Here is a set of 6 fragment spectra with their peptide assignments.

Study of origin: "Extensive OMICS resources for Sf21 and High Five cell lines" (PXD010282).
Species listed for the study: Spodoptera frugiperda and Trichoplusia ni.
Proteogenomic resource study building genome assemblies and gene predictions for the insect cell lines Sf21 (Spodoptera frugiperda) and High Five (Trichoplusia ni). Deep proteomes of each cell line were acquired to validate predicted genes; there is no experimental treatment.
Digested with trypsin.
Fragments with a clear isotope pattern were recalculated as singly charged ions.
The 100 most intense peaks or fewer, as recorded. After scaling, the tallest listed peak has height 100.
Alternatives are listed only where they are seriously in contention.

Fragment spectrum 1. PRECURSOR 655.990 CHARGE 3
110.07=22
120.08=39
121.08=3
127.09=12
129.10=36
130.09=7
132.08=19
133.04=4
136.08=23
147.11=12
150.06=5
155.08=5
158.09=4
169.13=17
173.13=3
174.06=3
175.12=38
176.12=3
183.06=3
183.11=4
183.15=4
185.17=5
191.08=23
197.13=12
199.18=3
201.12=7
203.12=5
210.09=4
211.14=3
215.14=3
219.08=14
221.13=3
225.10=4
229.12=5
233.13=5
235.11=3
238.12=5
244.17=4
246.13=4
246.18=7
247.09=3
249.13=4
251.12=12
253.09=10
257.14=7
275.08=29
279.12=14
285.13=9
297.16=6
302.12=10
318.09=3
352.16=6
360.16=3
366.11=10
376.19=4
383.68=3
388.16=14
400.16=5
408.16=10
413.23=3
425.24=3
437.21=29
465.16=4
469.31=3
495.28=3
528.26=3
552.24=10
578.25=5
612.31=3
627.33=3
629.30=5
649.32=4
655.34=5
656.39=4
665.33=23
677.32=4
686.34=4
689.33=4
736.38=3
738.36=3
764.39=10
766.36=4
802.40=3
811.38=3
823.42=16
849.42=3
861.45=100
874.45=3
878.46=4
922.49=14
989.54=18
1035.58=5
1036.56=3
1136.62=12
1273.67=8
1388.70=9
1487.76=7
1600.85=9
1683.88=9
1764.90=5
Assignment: M(+15.99)AM(+15.99)LVDHFKPVLDFDR (prob. 0.99)
Formula: C88H136N22O25S2
Calculated monoisotopic mass: 1964.9488 Da
Bonds covered: 13 of 15
Order not fixed by the main ion series: M1-A2, F14-D15
Annotation: 861.45 y7 | 120.08 Imm-F | 175.12 y1 | 437.21 y3 | 665.33 y5 | 191.08 a2 | 110.07 Imm-H | 989.54 y8 | 169.13 PV-CO internal | 219.08 b2 | 1136.62 y9 | 197.13 PV internal | 366.11 b3 | 253.09 DH internal | 302.12 b3-CH4SO | 552.24 y4 | 764.39 y6 | 1683.88 y14-CH4SO | 1388.70 y11 | 1600.85 y13 | 285.13 HF internal | 1273.67 y10 | 201.12 LD-CO internal | 257.14 HF-CO internal | 1487.76 y12 | 352.16 VDH internal | 155.08 b2-CH4SO | 229.12 LD internal | 400.16 DHF internal | 686.34 y11-NH3²⁺ | 158.09 y1-NH3 | 376.19 LDF internal | 225.10 DH-CO internal | 874.45 y14²⁺ | 528.26 DHFK internal | 413.23 HFK internal | 495.28 y8²⁺ | 425.24 PVLD internal | 121.08 Imm-F+i | 176.12 y1+i

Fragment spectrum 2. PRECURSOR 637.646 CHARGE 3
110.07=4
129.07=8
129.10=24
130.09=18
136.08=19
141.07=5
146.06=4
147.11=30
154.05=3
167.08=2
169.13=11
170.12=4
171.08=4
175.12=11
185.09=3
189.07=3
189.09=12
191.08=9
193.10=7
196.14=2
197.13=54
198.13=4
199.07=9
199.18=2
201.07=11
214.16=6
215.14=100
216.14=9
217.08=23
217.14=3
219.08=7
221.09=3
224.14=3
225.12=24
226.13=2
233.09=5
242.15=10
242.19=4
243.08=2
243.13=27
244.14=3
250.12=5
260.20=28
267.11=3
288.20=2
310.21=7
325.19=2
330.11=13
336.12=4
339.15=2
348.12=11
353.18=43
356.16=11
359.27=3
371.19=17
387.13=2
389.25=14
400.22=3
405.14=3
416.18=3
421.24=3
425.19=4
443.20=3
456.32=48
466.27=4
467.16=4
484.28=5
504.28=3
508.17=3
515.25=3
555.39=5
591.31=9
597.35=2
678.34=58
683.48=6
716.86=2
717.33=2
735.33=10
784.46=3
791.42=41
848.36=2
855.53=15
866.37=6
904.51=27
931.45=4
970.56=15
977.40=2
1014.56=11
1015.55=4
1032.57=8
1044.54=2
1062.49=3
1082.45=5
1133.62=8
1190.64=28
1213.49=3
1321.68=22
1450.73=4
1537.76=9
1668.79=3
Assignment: ELMSEMGYDGDKVPVIK (prob. 0.99)
Formula: C83H135N19O28S2
Calculated monoisotopic mass: 1909.9165 Da
Bonds covered: 14 of 16
Order not fixed by the main ion series: E1-L2, G10-D11
Annotation: 215.14 a2 | 197.13 VP internal | 456.32 y4 | 147.11 y1 | 260.20 y2 | 1190.64 y11 | 243.13 b2 | 129.10 y1-H2O | 225.12 b2-H2O | 217.08 SE internal | 1321.68 y12 | 136.08 Imm-Y | 130.09 y1-NH3 | 970.56 y9 | 855.53 y8 | 330.11 MSE-H2O internal | 189.09 SE-CO internal | 169.13 VP-CO internal | 356.16 b3-H2O | 201.07 MS-H2O internal | 348.12 MSE internal | 1537.76 y14 | 191.08 MS-CO internal | 216.14 a2+i | 199.07 SE-H2O internal | 1133.62 y10 | 310.21 PVI internal | 193.10 GY-CO internal | 219.08 MS internal | 683.48 y6 | 555.39 y5 | 198.13 VP internal+i | 1450.73 y13 | 242.19 y2-H2O | 336.12 GYD internal | 467.16 MGYD internal | 189.07 MG internal | 400.22 GDKV internal | 405.14 SEMG internal | 244.14 b2+i | 443.20 b4-H2O | 221.09 GY internal | 416.18 DGDK internal | 359.27 y3 | 1668.79 y15 | 226.13 b2-H2O+i | 716.86 y13-H2O²⁺

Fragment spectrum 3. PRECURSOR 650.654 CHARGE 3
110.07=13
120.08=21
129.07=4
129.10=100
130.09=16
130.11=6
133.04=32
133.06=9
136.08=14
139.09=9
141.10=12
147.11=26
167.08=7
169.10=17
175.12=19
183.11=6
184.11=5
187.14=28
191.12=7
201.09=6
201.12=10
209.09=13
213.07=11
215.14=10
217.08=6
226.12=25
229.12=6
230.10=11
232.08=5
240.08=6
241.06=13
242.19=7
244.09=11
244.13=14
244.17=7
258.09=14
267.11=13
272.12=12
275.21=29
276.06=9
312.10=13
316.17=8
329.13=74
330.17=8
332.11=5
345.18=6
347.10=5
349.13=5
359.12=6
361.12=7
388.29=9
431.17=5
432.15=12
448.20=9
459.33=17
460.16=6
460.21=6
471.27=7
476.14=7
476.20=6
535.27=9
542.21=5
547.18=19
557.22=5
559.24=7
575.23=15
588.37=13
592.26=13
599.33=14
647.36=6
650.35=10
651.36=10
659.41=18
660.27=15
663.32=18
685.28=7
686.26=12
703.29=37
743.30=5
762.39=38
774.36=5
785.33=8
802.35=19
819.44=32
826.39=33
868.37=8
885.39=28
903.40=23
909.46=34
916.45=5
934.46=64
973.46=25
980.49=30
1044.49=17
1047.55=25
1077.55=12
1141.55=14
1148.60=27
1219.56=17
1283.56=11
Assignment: DKTDDQVTIDC(+57.02)AEAIKK (prob. 0.99)
Formula: C80H136N22O32S
Calculated monoisotopic mass: 1948.9412 Da
Bonds covered: 15 of 16
Order not fixed by the main ion series: D1-K2
Annotation: 129.10 y1-H2O | 934.46 y8 | 703.29 b6 | 909.46 y16-NH3²⁺ | 819.44 y7 | 133.04 Imm-C(cam) | 275.21 y2 | 885.39 b8-H2O | 1148.60 y10 | 147.11 y1 | 226.12 b2-H2O | 1047.55 y9 | 903.40 b8 | 802.35 b7 | 659.41 y6 | 459.33 y4 | 130.09 y1-NH3 | 575.23 b5 | 244.13 b2 | 588.37 y5 | 272.12 AEA internal | 432.15 C(+57.02)AEA internal | 686.26 b6-NH3 | 388.29 y3 | 785.33 b7-NH3 | 330.17 TID internal | 361.12 C(+57.02)AE internal | 685.28 b6-H2O | 476.14 DC(+57.02)AE internal | 460.21 b4 | 130.11 y1-H2O+i | 345.18 b3 | 359.12 DDQ internal | 332.11 TDD internal | 774.36 a7 | 347.10 DC(+57.02)A internal | 916.45 y8-H2O | 557.22 b5-H2O

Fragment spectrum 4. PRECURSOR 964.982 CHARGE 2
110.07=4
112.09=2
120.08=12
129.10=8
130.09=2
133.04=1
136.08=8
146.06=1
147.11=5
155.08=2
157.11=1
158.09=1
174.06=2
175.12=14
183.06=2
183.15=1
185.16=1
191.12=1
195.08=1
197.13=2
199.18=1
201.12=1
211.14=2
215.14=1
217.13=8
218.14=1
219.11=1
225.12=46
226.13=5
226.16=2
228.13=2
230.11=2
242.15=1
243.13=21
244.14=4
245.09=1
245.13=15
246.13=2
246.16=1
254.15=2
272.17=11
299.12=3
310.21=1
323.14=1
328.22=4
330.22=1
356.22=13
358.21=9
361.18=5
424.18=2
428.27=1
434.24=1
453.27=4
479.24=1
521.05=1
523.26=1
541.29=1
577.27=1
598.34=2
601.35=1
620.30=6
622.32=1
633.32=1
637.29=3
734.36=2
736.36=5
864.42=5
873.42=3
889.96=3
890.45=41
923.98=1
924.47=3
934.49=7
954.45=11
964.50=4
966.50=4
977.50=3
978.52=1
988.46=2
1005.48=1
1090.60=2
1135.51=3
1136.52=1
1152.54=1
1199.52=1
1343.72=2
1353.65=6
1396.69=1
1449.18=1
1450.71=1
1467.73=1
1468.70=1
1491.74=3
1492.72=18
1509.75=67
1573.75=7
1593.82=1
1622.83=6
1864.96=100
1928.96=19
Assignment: (+42.01)-SLLPFLFDYEM(+15.99)SRPR (prob. 0.90)
Formula: C89H133N21O25S
Calculated monoisotopic mass: 1927.9502 Da
Bonds covered: 7 of 14
Order not fixed by the main ion series: S1-L2, F5-D8, Y9-S12
Annotation: 1509.75 y12-CH4SO | 225.12 b2-H2O | 890.45 y7-CH4SO | 243.13 b2 | 1928.96 p | 175.12 y1 | 356.22 b3 | 120.08 Imm-F | 954.45 y7 | 272.17 y2 | 358.21 LPF internal | 136.08 Imm-Y | 1573.75 y12 | 620.30 PFLFD internal | 1622.83 y13-CH4SO | 226.13 b2-H2O+i | 453.27 b4 | 244.14 b2+i | 328.22 a3 | 598.34 y5-CH4SO | 112.09 Imm-R-NH3 | 1152.54 y9-CH4SO | 215.14 a2 | 158.09 y1-NH3 | 1005.48 y8-CH4SO | 1199.52 y9-NH3 | 428.27 y3 | 157.11 y1-H2O

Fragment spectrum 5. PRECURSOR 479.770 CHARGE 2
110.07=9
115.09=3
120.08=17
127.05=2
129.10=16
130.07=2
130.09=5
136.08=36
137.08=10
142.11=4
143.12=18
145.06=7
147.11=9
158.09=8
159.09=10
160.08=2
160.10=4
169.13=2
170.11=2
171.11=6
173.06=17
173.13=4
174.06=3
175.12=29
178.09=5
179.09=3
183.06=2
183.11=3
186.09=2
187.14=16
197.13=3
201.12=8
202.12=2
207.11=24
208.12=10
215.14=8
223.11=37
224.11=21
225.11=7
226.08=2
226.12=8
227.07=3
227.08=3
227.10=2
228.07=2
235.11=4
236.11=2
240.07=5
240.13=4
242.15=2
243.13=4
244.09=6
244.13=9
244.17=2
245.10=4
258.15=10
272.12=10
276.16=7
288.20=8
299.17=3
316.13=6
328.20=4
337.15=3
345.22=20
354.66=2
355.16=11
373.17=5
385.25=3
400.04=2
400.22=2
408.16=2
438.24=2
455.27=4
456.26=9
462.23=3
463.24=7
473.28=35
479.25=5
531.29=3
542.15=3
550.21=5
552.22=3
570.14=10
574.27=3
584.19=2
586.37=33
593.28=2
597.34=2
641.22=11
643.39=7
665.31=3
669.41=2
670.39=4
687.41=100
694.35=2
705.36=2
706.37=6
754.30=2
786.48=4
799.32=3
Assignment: DGVTLQGLR (prob. 0.99)
Formula: C40H71N13O14
Calculated monoisotopic mass: 957.5243 Da
Bonds covered: 7 of 8
Order not fixed by the main ion series: D1-G2
Annotation: 687.41 y6 | 473.28 y4 | 586.37 y5 | 175.12 y1 | 345.22 y3 | 143.12 GL-CO internal | 173.06 b2 | 187.14 TL-CO internal | 355.16 b4-H2O | 258.15 GVT internal | 272.12 b3 | 244.13 a3 | 456.26 y4-NH3 | 201.12 VT internal | 158.09 y1-NH3 | 215.14 TL internal | 288.20 y2 | 145.06 a2 | 171.11 GL internal | 373.17 b4 | 328.20 y3-NH3 | 786.48 y7 | 455.27 y4-H2O | 670.39 y6-NH3 | 240.13 GVT-H2O internal | 173.13 VT-CO internal | 299.17 LQG internal | 197.13 TL-H2O internal | 183.11 VT-H2O internal | 242.15 LQ internal | 186.09 QG internal | 400.22 TLQG internal | 669.41 y6-H2O

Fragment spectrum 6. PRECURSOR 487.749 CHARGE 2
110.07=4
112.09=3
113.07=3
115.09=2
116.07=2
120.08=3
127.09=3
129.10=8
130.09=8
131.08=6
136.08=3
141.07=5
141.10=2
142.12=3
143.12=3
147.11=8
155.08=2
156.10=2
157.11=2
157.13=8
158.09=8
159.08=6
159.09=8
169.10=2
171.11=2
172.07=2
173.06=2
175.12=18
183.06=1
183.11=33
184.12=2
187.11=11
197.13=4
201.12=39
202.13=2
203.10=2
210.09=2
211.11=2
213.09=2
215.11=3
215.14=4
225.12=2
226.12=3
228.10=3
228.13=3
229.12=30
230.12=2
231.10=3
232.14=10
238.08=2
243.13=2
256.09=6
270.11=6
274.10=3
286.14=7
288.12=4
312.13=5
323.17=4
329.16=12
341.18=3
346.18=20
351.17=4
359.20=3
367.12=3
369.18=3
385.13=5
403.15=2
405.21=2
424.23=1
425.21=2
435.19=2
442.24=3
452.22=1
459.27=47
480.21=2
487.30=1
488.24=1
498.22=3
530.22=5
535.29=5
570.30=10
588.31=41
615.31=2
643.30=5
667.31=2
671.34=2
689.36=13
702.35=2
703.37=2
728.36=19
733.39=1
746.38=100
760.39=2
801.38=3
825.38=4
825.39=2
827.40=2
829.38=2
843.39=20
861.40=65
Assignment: LDGTELNGR (prob. 0.99)
Formula: C39H67N13O16
Calculated monoisotopic mass: 973.4829 Da
Bonds covered: 8 of 8
Order not fixed by the main ion series: none
Annotation: 746.38 y7 | 861.40 y8 | 459.27 y4 | 588.31 y5 | 201.12 a2 | 229.12 b2 | 346.18 y3 | 843.39 y8-H2O | 728.36 y7-H2O | 175.12 y1 | 689.36 y6 | 329.16 y3-NH3 | 570.30 y5-H2O | 232.14 y2 | 158.09 y1-NH3 | 286.14 b3 | 256.09 DGT-H2O internal | 131.08 GT-CO internal | 159.08 GT internal | 270.11 GTE-H2O internal | 141.07 GT-H2O internal | 288.12 GTE internal | 215.14 EL-CO internal | 369.18 b4-H2O | 112.09 Imm-R-NH3 | 442.24 y4-NH3 | 231.10 TE internal | 274.10 DGT internal | 498.22 b5-H2O | 215.11 y2-NH3 | 228.13 LN internal | 230.12 b2+i | 202.13 a2+i | 403.15 DGTE internal | 225.12 EL-H2O internal | 203.10 TE-CO internal | 213.09 TE-H2O internal | 671.34 y6-H2O | 157.11 y1-H2O | 172.07 NG internal | 173.06 DG internal | 211.11 b2-H2O | 243.13 EL internal